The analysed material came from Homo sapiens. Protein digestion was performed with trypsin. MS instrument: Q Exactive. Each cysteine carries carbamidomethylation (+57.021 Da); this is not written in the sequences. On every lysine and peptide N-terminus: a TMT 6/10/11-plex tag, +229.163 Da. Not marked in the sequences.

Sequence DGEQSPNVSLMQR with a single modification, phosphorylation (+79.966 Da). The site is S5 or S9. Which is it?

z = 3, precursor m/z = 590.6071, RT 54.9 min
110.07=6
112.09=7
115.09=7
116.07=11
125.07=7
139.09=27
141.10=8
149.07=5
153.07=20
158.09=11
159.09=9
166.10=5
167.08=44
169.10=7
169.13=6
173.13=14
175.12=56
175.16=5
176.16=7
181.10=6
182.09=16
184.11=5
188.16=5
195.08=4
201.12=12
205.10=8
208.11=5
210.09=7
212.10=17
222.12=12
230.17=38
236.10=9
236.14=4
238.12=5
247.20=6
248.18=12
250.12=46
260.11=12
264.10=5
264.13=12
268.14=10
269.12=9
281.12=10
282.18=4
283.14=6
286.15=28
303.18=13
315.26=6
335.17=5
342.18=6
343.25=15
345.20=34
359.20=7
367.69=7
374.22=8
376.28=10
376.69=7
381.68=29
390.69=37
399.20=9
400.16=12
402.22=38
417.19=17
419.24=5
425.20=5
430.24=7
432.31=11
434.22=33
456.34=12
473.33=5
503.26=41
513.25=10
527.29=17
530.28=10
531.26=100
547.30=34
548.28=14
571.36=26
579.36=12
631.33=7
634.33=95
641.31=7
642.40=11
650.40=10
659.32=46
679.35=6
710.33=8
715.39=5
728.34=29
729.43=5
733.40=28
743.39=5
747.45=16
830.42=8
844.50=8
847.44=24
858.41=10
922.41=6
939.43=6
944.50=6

Localization to S5 is in line with y5 at 634.33, y6 at 733.40 and y7 at 847.44; localization to S9 is not. Result: site S5, DGEQS[Phospho]PNVSLMQR.

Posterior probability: 99%
What each peak is: R-NH3 immonium = 112.09, y1-NH3 = 158.09, int(SL-CO) = 173.13, y1 = 175.12, int(PN-CO) = 184.11, int(SL) = 201.12, int(PN) = 212.10, tag ion = 230.17, int(MQ) = 260.11, y2-NH3 = 286.15, y2 = 303.18, b1 = 345.20, a2 = 374.22, b2 = 402.22, y3-NH3 = 417.19, y3 = 434.22, a3 = 503.26, b3-H2O = 513.25, y4-NH3 = 530.28, b3 = 531.26, y4 = 547.30, a4 = 631.33, y5 = 634.33, b4-H2O = 641.31, b4 = 659.32, y6-H2O = 715.39, b5-H3PO4 = 728.34, y6 = 733.40, y7-NH3 = 830.42, y7 = 847.44, b7-H3PO4 = 939.43, y8 = 944.50